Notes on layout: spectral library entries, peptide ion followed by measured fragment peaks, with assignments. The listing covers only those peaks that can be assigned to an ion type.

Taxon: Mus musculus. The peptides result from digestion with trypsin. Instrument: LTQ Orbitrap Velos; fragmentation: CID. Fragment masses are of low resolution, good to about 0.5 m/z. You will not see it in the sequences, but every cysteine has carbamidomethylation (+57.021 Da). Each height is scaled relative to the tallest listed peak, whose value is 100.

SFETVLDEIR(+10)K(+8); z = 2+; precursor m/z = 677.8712
207.09; 12 a2 | 235.14; 9 b2 | 321.32; 4 y2 | 346.32; 2 b3-H2O | 364.23; 9 b3 |
416.41; 4 y3-H2O | 434.39; 20 y3 | 447.17; 18 b4-H2O | 448.17; 4 b4-H2O 13C | 465.18; 9 b4 |
545.36; 5 y4-H2O | 546.26; 23 b5-H2O | 547.24; 5 b5-H2O 13C | 551.94; 16 y9-H2O 2+ | 560.87; 20 y9 2+ |
563.40; 37 y4 | 634.61; 3 y10 2+ | 791.58; 100 y6 | 792.58; 25 y6 13C | 872.63; 5 y7-H2O |
890.65; 30 y7 | 891.65; 7 y7 13C | 903.57; 2 b8-H2O | 973.70; 2 y8-H2O | 991.70; 23 y8 |
992.71; 7 y8 13C | 1102.77; 6 y9-H2O | 1120.76; 13 y9 | 1121.81; 6 y9 13C | 1200.67; 4 b10
Match confidence: near certain, 99%

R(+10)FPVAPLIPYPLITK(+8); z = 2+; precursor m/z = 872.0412
553.35; 9 a5 | 561.43; 7 y5-H2O | 579.48; 25 y5 | 580.45; 8 y5 13C | 581.39; 13 b5 |
582.55; 5 b5 13C | 631.66; 12 b11 2+ | 763.62; 7 a7 | 791.64; 15 b7 | 792.66; 8 b7 13C |
821.67; 5 y7-H2O | 839.65; 53 y7 | 840.63; 18 y7 13C | 886.62; 7 b8-H2O | 904.67; 100 b8 |
905.71; 50 b8 13C | 973.68; 5 a9 | 1162.85; 9 y10 | 1164.80; 68 b10 | 1165.76; 32 b10 13C |
1374.87; 18 b12 | 1375.84; 12 b12 13C | 1487.99; 22 b13 | 1488.93; 18 b13 13C | 1589.06; 7 b14
Match confidence: near certain, 99%

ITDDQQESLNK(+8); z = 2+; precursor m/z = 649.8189
215.25; 10 b2 | 269.29; 11 y2 | 382.37; 11 y3 | 445.29; 12 b4 | 469.40; 51 y4 |
470.40; 10 y4 13C | 555.42; 9 b5-H2O | 573.44; 12 b5 | 593.53; 36 y10 2+ | 598.46; 48 y5 |
599.48; 10 y5 13C | 701.50; 24 b6 | 709.57; 17 y6-NH3 | 726.58; 37 y6 | 727.52; 9 y6 13C |
830.59; 17 b7 | 831.52; 9 b7 13C | 854.68; 26 y7 | 855.64; 9 y7 13C | 969.65; 24 y8 |
970.64; 10 y8 13C | 1030.70; 9 b9 | 1067.64; 9 y9-NH3 | 1084.67; 100 y9 | 1085.64; 35 y9 13C |
1185.61; 25 y10 | 1186.77; 11 y10 13C
Match confidence: near certain, 99%

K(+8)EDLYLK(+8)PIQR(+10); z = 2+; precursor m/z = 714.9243
363.31; 11 b3-H2O | 381.27; 7 b3 | 466.40; 7 a4 | 476.38; 8 b4-H2O | 494.33; 10 b4 |
505.41; 12 y4-H2O | 523.35; 100 y4 | 524.49; 30 y4 13C | 582.51; 32 y9 2+ | 641.57; 8 y5-H2O |
657.44; 20 b5 | 659.48; 79 y5 | 660.47; 20 y5 13C | 742.53; 8 a6 | 770.50; 27 b6 |
771.61; 16 b6 13C | 772.63; 85 y6 | 773.62; 23 y6 13C | 906.59; 25 b7 | 935.69; 66 y7 |
936.79; 16 y7 13C | 1048.79; 23 y8 | 1049.77; 10 y8 13C | 1163.74; 15 y9 | 1164.71; 9 y9 13C |
1244.81; 7 b10
Match confidence: near certain, 99%